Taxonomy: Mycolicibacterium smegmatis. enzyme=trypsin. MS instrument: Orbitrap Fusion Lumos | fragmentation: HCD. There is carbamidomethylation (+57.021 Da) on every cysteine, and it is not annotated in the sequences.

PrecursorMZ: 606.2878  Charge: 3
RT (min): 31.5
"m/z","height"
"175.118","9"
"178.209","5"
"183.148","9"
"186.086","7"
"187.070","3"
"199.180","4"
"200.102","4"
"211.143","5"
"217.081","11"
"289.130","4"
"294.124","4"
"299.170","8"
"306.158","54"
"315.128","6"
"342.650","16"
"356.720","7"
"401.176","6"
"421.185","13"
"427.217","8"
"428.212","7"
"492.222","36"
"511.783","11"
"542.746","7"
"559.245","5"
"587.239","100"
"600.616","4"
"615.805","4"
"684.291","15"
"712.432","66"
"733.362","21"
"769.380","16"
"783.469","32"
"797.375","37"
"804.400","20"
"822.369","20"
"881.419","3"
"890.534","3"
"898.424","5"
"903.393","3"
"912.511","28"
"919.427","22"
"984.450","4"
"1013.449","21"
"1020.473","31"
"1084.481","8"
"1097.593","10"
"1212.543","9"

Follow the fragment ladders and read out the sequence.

The precursor appears at m/z 606.2878 with charge 3+; its neutral mass is 1815.842 Da.

y ladder as read from the C-terminus, with water plus a proton (19.018) as the base:
y1 175.118: +156.100 = R
y2 306.158: +131.040 = M
y3 421.185: +115.027 = D
y4 492.222: +71.037 = A
y6 733.362: +241.140 = maybe L/I + Q; order not shown
y7 804.400: +71.038 = A
y8 919.427: +115.027 = D
y9 1020.473: +101.046 = T
Subtract the last y ion from the whole peptide (MH+): 796.38 = a stretch that the mass alone does not identify

b ladder, starting at 1.007 for a proton, read from the N-terminus:
b? 401.176: +400.169 = a stretch that the mass alone does not identify
b? 587.239: +186.063 = maybe W, or A + D, or E + G; order not shown
b? 684.291: +97.052 = P
b? 797.375: +113.084 = L/I
b? 898.424: +101.049 = T
b? 1013.449: +115.025 = D
b? 1084.481: +71.032 = A
b? 1212.543: +128.062 = Q

Across the two ladders, b 1212.543 to the complement of y 492.222: 113.09 = L/I

Combined: [gap 400.169][gap 186.063]PLTDAQLADMR. These steps give only the mass of each gap. I and L are not distinguished.

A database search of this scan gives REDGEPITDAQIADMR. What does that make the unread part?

The gap of 400.169 is RED, calculated 400.171.
The gap of 186.063 is GE, calculated 186.064.
Total: 1815.842 Da calculated, 1815.842 Da from the precursor.

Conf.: high
Explained peaks: {"y1": 175.118, "y2": 306.158, "y3": 421.185, "y4": 492.222, "y6": 733.362, "y7": 804.400, "y8": 919.427, "y9": 1020.473, "y11^2+": 615.805, "b3": 401.176, "b5": 587.239, "b5^2+": 294.124, "b6": 684.291, "b6^2+": 342.650, "b7": 797.375, "b8": 898.424, "b9": 1013.449, "b10": 1084.481, "b10^2+": 542.746, "b11": 1212.543, "y2-NH3": 289.130, "a5": 559.245, "a7": 769.380, "precursor-NH3^3+": 600.616, "PI-CO internal": 183.148, "GE internal": 187.070, "AQ internal": 200.102, "PI internal": 211.143, "TD internal": 217.081, "DAQ internal": 315.128, "PITD internal": 427.217}
Probable second peptide in the scan: IGQEAPIEVVR, 2+, precursor 605.84. Ions: b3 299.170, b4 428.212, y6 712.432, y7 783.469, y8 912.511, y10 1097.593